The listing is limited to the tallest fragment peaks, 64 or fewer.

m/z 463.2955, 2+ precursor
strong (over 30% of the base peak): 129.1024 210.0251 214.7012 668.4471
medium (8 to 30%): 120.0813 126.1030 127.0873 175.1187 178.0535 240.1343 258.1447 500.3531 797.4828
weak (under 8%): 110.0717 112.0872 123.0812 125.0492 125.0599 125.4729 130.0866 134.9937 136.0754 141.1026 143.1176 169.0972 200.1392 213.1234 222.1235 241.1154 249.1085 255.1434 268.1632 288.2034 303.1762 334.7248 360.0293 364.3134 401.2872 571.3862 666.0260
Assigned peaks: y(6) at 668.45; b(2)-H2O at 240.13; y(1) at 175.12; b(2) at 258.14; y(4) at 500.35; y(7) at 797.48; y(6)++ at 334.72; y(3) at 401.29; b(2)-NH3 at 241.12; y(2) at 288.20; y(5) at 571.39; internal-PAV at 268.16; imm(R-NH3) at 112.09
Best hit: KEPAVLLR
How sure: highly likely, 90%
Runners-up: KEPAVILR - less likely, 5%
Elemental formula: C42H76N12O11
Precursor error: +0.9 ppm
Cleavages seen: 7 of 7
Residues whose order the peaks leave open: none

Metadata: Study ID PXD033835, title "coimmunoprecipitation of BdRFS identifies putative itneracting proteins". The origin of the sample is Brachypodium distachyon. Conditions of this sample: material: leaf; health: healthy; extract: co-immunoprecipitation eluate, in-gel trypsin digest. Cleavage enzyme: trypsin. Data were collected on Q Exactive HF. Note that fragments of known charge are reported as if singly charged.